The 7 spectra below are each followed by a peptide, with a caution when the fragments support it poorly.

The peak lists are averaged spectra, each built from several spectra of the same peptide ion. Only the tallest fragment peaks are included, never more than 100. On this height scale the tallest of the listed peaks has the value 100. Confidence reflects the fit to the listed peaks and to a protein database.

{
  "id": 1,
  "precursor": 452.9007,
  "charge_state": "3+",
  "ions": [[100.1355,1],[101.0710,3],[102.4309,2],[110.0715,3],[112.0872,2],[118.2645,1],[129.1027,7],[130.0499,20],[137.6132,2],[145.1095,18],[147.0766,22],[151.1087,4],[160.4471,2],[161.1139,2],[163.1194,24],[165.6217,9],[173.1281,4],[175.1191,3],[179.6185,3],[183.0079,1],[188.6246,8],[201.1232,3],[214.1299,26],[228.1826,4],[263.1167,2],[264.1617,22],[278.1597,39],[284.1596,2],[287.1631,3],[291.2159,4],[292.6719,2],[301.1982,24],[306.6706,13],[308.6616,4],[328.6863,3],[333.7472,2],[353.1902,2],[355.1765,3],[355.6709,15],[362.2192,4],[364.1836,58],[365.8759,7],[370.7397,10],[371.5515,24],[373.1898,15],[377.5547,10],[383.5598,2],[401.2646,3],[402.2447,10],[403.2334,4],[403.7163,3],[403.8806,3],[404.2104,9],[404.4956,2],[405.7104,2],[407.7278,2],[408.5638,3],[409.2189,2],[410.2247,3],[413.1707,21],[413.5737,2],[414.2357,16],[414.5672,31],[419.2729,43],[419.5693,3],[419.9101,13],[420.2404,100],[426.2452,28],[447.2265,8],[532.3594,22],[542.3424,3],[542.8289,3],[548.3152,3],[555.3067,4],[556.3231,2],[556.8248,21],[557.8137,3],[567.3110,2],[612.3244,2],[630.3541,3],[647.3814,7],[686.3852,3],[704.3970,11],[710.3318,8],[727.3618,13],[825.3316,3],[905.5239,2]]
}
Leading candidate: (+144.10)-RGS(+79.97)QGDIK(+144.10)Q (0.99)
Organism: Mus musculus
Annotated peaks:
147.08: y1
419.27: y2
532.36: y3
647.38: y4
704.40: y5
151.11: b1++
179.62: b2++
263.12: b3++
825.33: b6
413.17: b6++
130.05: y1-NH3
401.26: y2-H2O
402.24: y2-NH3
630.35: y4-NH3
686.39: y5-H2O
407.73: y6-H2O++
214.13: b3-H3PO4++
555.31: b4-H3PO4
278.16: b4-H3PO4++
612.32: b5-H3PO4
306.67: b5-H3PO4++
727.36: b6-H3PO4
364.18: b6-H3PO4++
556.82: b8-H3PO4++
420.24: p-H3PO4+++
447.23: p-NH3+++
101.07: imm. Q
112.09: imm. R-NH3
145.11: cleaved tag

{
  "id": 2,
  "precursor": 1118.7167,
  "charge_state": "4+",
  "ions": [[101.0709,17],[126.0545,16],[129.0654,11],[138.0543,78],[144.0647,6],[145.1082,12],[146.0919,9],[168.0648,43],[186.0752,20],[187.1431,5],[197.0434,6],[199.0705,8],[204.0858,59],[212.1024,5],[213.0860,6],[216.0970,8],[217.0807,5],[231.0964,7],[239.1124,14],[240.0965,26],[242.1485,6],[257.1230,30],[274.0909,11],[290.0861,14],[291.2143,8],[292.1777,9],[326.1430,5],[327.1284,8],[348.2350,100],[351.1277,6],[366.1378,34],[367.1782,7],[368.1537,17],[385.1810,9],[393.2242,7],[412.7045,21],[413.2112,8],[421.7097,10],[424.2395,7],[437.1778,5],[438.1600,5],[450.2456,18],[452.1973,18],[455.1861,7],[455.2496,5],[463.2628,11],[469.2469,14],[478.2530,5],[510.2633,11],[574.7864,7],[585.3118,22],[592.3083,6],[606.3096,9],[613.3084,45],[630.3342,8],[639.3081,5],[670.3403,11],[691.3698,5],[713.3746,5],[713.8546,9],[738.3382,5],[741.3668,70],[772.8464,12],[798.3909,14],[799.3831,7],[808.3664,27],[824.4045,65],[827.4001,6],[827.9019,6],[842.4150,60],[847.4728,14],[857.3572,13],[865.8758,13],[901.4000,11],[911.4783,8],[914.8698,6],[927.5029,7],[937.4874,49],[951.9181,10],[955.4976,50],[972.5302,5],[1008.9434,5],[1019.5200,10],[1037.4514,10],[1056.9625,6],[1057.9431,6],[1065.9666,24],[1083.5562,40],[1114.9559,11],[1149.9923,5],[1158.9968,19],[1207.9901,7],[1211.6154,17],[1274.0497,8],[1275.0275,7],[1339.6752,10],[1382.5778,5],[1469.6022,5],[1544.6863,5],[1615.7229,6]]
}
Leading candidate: (+144.10)-FTGYQTIQQQSSSETEGEGGNTADAS(+79.97)S(+79.97)EEEGDRVEDGK(+144.10) (0.98)
Organism: Mus musculus
Annotated peaks:
291.21: y1
348.24: y2
463.26: y3
592.31: y4
691.37: y5
847.47: y6
424.24: y6++
1019.52: y8
510.26: y8++
574.79: y9++
639.31: y10++
292.18: b1
393.22: b2
450.25: b3
613.31: b4
741.37: b5
842.42: b6
955.50: b7
1083.56: b8
1211.62: b9
1339.68: b10
738.34: y12-H3PO4++
857.36: y14-H3PO4++
914.87: y15-H3PO4++
1114.96: y20-H3PO4++
1207.99: y22-H3PO4++
824.40: b6-H2O
937.49: b7-H2O
585.31: a4
713.37: a5
927.50: a7
199.07: internal SE-H2O
213.09: internal ET-H2O
216.10: internal QS
217.08: internal SE
231.10: internal ET
242.15: internal IQ
257.12: internal QQ
385.18: internal QQQ
101.07: imm. Q
145.11: cleaved tag

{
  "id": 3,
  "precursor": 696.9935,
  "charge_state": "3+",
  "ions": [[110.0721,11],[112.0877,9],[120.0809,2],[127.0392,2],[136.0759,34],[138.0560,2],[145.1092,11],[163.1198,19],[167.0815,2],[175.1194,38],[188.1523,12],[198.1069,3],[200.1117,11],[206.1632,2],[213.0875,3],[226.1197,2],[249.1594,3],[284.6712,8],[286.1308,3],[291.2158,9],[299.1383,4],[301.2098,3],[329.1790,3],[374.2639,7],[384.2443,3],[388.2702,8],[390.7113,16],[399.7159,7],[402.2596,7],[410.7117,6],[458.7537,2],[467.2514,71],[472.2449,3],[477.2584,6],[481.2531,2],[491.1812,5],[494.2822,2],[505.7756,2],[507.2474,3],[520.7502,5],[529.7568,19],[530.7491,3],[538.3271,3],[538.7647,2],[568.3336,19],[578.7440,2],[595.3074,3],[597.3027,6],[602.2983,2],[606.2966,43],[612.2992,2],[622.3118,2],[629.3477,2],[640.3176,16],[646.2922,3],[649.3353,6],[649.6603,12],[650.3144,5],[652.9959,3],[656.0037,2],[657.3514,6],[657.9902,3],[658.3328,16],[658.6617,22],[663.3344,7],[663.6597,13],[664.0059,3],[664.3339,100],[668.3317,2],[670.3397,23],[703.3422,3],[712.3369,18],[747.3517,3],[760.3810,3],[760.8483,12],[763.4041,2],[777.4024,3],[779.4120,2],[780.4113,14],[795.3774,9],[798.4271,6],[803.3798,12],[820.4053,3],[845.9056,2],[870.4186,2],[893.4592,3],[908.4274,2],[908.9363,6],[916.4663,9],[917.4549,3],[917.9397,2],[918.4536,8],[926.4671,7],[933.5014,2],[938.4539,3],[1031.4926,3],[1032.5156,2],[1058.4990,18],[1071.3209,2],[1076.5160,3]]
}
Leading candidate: (+144.10)-RTPS(+79.97)PDYDLYYYRR (0.98)
Organism: Mus musculus
Annotated peaks:
175.12: y1
494.28: y3
657.35: y4
329.18: y4++
820.41: y5
410.71: y5++
933.50: y6
467.25: y6++
606.30: y8++
712.34: y10++
301.21: b1
402.26: b2
578.74: b8++
477.26: y3-NH3
640.32: y4-NH3
803.38: y5-NH3
916.47: y6-NH3
1031.49: y7-NH3
597.30: y8-H2O++
703.34: y10-H2O++
795.38: y12-H3PO4++
845.91: y13-H3PO4++
384.24: b2-H2O
568.33: b4-H3PO4
284.67: b4-H3PO4++
780.41: b6-H3PO4
390.71: b6-H3PO4++
472.24: b7-H3PO4++
1058.50: b8-H3PO4
529.76: b8-H3PO4++
908.94: b13-H3PO4++
374.26: a2
664.33: p-H3PO4+++
213.09: internal PD
491.18: internal PDYD
646.29: internal YYYR
112.09: imm. R-NH3
136.08: imm. Y
145.11: cleaved tag
917.45: y6-NH3 iso1

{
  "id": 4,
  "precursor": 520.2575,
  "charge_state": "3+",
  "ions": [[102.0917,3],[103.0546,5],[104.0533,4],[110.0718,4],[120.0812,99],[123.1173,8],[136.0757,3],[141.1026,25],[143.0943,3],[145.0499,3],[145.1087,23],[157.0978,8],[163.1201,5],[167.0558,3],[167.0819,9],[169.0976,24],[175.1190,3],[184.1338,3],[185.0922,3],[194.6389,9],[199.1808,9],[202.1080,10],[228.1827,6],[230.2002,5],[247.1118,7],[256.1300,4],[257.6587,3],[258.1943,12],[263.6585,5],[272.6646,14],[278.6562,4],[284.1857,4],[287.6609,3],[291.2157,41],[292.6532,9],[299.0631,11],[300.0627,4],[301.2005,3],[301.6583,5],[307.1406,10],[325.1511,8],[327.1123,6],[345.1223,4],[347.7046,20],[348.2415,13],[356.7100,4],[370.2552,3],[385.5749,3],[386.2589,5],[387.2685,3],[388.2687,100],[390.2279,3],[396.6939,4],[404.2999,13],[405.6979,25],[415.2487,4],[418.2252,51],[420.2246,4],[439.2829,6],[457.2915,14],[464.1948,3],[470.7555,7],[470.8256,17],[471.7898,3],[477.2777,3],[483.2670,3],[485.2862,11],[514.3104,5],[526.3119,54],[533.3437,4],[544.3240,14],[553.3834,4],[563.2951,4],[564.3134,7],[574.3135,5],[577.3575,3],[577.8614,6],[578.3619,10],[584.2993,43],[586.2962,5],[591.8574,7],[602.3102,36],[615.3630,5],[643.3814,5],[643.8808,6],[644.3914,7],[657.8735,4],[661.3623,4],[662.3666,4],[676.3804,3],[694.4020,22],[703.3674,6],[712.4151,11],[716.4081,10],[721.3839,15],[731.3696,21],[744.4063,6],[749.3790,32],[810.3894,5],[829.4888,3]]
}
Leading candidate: (+144.10)-LC(+57.02)PSFPASS(+79.97)PK(+144.10) (0.95)
Organism: Mus musculus
Annotated peaks:
291.22: y1
388.27: y2
194.64: y2++
810.39: y6
405.70: y6++
258.19: b1
418.23: b2
602.31: b4
749.38: b5
370.26: y2-H2O
457.29: y3-H3PO4
544.32: y4-H3PO4
272.66: y4-H3PO4++
615.36: y5-H3PO4
712.42: y6-H3PO4
356.71: y6-H3PO4++
396.69: y6-H2O++
584.30: b4-H2O
731.37: b5-H2O
230.20: a1
390.23: a2
574.31: a4
721.38: a5
141.10: internal PA-CO
157.10: internal PS-CO
167.08: internal PS-H2O
169.10: internal PA
185.09: internal PS
256.13: internal PAS
327.11: internal C(+57.02)PS-H2O
345.12: internal C(+57.02)PS
120.08: imm. F
145.11: cleaved tag

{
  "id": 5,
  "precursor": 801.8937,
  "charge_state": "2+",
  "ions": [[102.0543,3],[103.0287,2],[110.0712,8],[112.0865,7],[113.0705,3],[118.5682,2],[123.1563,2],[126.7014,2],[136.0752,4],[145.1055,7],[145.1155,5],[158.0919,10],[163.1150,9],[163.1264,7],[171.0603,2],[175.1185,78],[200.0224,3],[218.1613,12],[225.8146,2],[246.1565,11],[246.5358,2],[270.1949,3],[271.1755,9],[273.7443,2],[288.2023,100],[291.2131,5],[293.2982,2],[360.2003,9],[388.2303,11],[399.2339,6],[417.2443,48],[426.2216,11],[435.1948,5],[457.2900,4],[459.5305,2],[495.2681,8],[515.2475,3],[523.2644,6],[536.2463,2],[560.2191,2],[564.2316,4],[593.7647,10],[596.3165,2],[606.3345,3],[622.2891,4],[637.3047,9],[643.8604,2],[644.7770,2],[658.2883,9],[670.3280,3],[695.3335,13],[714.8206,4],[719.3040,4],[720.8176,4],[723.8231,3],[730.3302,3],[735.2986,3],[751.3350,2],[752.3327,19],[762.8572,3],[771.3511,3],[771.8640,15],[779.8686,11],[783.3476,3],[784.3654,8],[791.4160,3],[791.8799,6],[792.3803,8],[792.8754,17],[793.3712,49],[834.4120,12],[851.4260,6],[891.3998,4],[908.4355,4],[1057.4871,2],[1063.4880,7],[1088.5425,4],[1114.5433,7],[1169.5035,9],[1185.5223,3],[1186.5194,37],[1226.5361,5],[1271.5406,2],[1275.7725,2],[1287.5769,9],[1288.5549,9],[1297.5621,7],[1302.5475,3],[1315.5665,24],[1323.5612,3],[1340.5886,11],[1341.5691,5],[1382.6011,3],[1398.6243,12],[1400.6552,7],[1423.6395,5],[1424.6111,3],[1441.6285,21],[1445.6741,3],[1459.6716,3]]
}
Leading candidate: (+144.10)-K(+144.10)ELC(+57.02)AS(+79.97)EELR (0.90)
Organism: Mus musculus
Annotated peaks:
175.12: y1
288.20: y2
417.24: y3
1057.49: b6
1186.52: b7
593.76: b7++
1315.57: b8
658.29: b8++
714.82: b9++
158.09: y1-NH3
271.18: y2-NH3
399.23: y3-H2O
1088.54: b7-H3PO4
1169.50: b7-NH3
1297.56: b8-H2O
1287.58: a8
792.88: p-H2O++
793.37: p-NH3++
102.05: imm. E
112.09: imm. R-NH3
145.11: cleaved tag

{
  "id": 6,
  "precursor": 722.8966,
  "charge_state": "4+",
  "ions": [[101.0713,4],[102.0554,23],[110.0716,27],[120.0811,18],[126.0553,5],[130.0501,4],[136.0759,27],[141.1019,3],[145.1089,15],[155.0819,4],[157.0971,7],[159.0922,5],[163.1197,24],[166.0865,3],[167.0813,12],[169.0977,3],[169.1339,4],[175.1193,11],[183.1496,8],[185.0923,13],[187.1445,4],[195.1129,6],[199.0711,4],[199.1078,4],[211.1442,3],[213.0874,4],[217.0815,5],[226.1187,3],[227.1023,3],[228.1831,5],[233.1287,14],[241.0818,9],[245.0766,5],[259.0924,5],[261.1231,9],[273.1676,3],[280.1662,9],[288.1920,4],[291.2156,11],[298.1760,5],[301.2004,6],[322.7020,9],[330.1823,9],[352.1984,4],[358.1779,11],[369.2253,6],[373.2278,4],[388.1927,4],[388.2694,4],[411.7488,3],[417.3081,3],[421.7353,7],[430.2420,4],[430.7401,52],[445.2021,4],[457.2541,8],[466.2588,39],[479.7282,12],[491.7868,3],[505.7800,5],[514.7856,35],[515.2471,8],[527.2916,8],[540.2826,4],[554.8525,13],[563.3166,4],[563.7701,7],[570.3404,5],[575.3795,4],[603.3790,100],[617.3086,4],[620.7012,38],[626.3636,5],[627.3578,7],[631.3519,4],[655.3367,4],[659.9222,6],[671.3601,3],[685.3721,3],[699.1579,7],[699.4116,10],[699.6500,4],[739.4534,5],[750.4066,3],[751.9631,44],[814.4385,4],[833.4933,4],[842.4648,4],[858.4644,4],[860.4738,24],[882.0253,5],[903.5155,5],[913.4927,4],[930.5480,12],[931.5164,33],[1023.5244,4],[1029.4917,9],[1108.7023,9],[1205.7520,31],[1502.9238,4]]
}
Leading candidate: (+144.10)-K(+144.10)SAS(+79.97)TDAPPYPSIPPK(+144.10)LVSAPPR (0.85); or (+144.10)-K(+144.10)S(+79.97)ASTDAPPYPSIPPK(+144.10)LVSAPPR (0.10)
These differ only in where the modification sits.
Organism: Mus musculus
Annotated peaks, taking the likeliest candidate:
175.12: y1
369.23: y3
527.29: y5
626.36: y6
739.45: y7
1108.70: y9
554.85: y9++
1205.75: y10
603.38: y10++
659.92: y11++
1502.92: y13
751.96: y13++
833.49: y14++
882.03: y15++
930.55: y16++
620.70: y16+++
417.31: b1
575.38: b3
288.19: b3++
479.73: b6++
1029.49: b7
515.25: b7++
563.77: b8++
352.20: y3-NH3
322.70: b4-H3PO4++
373.23: b5-H3PO4++
860.47: b6-H3PO4
430.74: b6-H3PO4++
931.52: b7-H3PO4
466.26: b7-H3PO4++
514.79: b8-H3PO4++
563.32: b9-H3PO4++
141.10: internal AP-CO
157.10: internal PS-CO
167.08: internal PS-H2O
169.10: internal AP
183.15: internal IP-CO
185.09: internal PS
195.11: internal PP
199.07: internal TD-H2O
211.14: internal IP
217.08: internal TD
233.13: internal PY-CO
261.12: internal PY
280.17: internal PSI-H2O
298.18: internal PSI
358.18: internal PPY
445.20: internal PYPS
655.34: internal PPYPSI
136.08: imm. Y
145.11: cleaved tag

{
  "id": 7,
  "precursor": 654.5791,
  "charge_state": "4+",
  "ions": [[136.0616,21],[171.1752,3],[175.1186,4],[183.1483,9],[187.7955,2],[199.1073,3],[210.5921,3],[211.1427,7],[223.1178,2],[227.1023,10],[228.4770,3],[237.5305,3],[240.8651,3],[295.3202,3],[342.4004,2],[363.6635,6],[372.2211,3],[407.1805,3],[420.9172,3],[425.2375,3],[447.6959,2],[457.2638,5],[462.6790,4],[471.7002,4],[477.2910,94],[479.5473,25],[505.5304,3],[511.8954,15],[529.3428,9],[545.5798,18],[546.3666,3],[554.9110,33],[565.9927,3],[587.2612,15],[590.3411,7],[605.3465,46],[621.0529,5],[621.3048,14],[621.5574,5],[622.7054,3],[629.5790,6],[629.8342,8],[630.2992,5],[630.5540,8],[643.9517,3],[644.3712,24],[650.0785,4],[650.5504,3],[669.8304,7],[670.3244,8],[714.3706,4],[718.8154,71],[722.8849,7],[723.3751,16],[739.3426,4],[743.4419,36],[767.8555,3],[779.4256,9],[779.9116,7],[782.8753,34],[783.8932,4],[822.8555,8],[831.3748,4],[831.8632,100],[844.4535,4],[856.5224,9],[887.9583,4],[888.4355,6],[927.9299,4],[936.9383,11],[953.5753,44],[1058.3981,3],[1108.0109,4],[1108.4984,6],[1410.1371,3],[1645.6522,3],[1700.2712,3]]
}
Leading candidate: (+144.10)-SRS(+79.97)PPDRDATEPEPLVDQLIR (0.75); or (+144.10)-S(+79.97)RSPPDRDATEPEPLVDQLIR (0.20)
These differ only in where the modification sits.
Organism: Mus musculus
Annotated peaks, taking the likeliest candidate:
175.12: y1
529.34: y4
644.37: y5
743.44: y6
372.22: y6++
856.52: y7
953.58: y8
477.29: y8++
590.34: y10++
718.82: b11++
479.55: b11+++
511.90: b12+++
831.86: b13++
554.91: b13+++
587.26: b14+++
936.94: b15++
1108.01: b18++
457.26: b3-H3PO4
669.83: b11-H3PO4++
782.88: b13-H3PO4++
822.86: b13-H2O++
927.93: b15-H2O++
650.08: p-H2O++++
183.15: internal PL-CO
199.11: internal EP-CO
211.14: internal PL
227.10: internal EP
425.24: internal PLVD
670.32: b11-H3PO4++ iso1
1108.50: b18++ iso1

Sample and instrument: Sample from Mus musculus. MS2 fragmentation method: HCD.